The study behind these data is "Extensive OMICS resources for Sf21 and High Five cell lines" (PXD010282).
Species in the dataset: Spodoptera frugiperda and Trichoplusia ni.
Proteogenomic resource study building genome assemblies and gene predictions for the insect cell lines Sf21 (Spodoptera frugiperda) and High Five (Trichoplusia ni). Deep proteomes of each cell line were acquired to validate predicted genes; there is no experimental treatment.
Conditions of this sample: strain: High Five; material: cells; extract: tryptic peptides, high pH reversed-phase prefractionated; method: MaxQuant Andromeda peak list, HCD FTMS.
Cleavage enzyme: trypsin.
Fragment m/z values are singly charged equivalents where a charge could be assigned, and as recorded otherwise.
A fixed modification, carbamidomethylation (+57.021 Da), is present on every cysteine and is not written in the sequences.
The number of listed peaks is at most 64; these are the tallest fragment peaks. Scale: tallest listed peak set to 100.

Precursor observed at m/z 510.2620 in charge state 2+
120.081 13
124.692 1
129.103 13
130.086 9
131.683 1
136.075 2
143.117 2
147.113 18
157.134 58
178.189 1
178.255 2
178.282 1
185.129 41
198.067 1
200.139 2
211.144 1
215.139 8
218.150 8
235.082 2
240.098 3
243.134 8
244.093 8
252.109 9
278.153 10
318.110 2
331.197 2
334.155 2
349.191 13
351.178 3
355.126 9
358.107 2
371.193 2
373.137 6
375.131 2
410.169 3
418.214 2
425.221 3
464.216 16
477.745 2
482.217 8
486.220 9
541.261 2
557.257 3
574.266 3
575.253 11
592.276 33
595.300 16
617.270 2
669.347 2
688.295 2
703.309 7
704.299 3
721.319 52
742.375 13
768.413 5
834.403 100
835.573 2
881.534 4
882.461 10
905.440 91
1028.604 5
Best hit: HNVMLFMK
Conf.: 99%
PTMs: none
Precursor mass error: +0.2 ppm
Matched intensity: 22%
Protein's organism: Trichoplusia ni
Neutral mass: 1018.509 Da
Annotated peaks:
147.113 → y1+
278.153 → y2+
425.221 → y3+
669.347 → y5+
768.413 → y6+
882.461 → y7+
252.109 → b2+
351.178 → b3+
482.217 → b4+
595.300 → b5+
742.375 → b6+
129.103 → y1-H2O+
130.086 → y1-NH3+
235.082 → b2-NH3+
334.155 → b3-NH3+
464.216 → b4-H2O+
120.081 → immonium F